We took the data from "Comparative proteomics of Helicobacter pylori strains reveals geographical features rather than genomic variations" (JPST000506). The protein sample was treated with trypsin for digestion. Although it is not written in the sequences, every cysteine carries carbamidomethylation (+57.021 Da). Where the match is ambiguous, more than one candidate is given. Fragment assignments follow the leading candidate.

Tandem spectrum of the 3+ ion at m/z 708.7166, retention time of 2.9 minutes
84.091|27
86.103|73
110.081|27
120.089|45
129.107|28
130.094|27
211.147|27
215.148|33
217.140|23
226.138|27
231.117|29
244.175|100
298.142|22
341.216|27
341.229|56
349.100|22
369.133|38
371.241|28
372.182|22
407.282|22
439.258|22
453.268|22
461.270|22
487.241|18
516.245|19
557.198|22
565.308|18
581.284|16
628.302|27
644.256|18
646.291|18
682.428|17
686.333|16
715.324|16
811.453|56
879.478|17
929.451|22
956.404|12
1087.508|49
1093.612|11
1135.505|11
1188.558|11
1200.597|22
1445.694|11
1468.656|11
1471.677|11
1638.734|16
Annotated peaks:
ion	m/z
y3	341.22
y7	811.45
b5	628.30
b8	929.45
b10	1087.51
b11	1200.60
Interpretation: KIEPCMGLSALLELDLPPK 90%
Elemental formula: C95H162N22O28S2; Theoretical neutral mass: 2123.1370 Da; Error: -4.3 ppm; Explained intensity: 16%; Cleavages seen: 6 of 18; Neutral mass: 2123.128 Da; Residues whose order the peaks leave open: K1-C5, M6-L8, S9-A10, E13-L16, P17-K19